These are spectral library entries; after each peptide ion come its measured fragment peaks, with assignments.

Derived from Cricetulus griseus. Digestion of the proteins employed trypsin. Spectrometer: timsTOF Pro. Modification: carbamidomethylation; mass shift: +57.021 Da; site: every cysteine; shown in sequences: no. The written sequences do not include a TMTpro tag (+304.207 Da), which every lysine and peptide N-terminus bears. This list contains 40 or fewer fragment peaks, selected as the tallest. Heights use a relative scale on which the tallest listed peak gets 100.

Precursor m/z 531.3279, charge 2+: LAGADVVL
120.083|3%
139.063|1%
161.092|2%
199.094|2%
201.142|2%
244.096|1%
247.119|1%
253.242|39%
255.250|44%
259.262|30%
263.273|43%
267.290|46%
281.155|1%
285.230|1%
373.216|1%
390.303|4% <a1>
418.300|15% <b1>
461.341|1% <a2>
489.336|10% <b2>
546.357|16% <b3>
589.403|3% <a4>
616.399|1%
617.394|13% <b4>
634.421|1%
660.436|4%
731.425|4%
732.420|100% <b5>
803.503|5%
831.489|6% <b6>
886.476|1%
Assignment confidence: secure

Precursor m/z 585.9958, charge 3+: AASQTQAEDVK
122.061|7%
150.058|10%
154.086|6%
173.118|8%
187.105|5%
195.080|5%
201.126|5%
230.172|7%
231.126|5%
237.150|5%
253.244|62%
255.250|100%
259.140|5%
259.264|88%
261.270|99%
265.284|98%
277.117|4%
279.141|7%
283.161|5%
305.213|9% <whole tag>
309.164|7%
333.157|5%
349.226|7%
376.254|8% <b1>
447.288|21% <b2>
451.320|16% <y1>
516.309|8% <b3-H2O>
534.322|22% <b3>
550.391|7% <y2>
551.345|11%
634.383|10% <a4>
662.377|21% <b4>
665.416|14% <y3>
720.426|6%
745.415|10% <b5-H2O>
763.424|11% <b5>
794.464|6% <y4>
865.488|7% <y5>
1009.480|4%
1013.489|10%
Assignment confidence: secure

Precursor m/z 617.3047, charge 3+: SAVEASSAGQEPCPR
116.071|21%
141.068|16%
158.094|12% <y1-NH3>
175.117|18% <y1>
181.095|10%
203.104|9%
229.166|24%
253.242|56%
255.146|8% <y2-NH3>
257.253|78%
261.255|94%
265.284|65%
279.158|18%
309.156|8%
313.119|15%
317.146|16% <internal ASSA>
333.163|7%
337.116|8%
341.150|8%
369.123|9%
371.168|8%
392.246|8% <b1>
435.289|8% <a2>
463.284|61% <b2>
512.237|14%
529.252|57% <y4>
534.353|14% <a3>
562.349|73% <b3>
658.297|13% <y5>
663.397|13% <a4>
690.388|7%
691.391|100% <b4>
763.439|12%
786.362|11% <y6>
826.347|12% <y7-NH3>
831.447|7% <b6-H2O>
843.375|51% <y7>
914.416|15% <y8>
918.491|10% <b7-H2O>
1088.466|11% <y10>
Assignment confidence: secure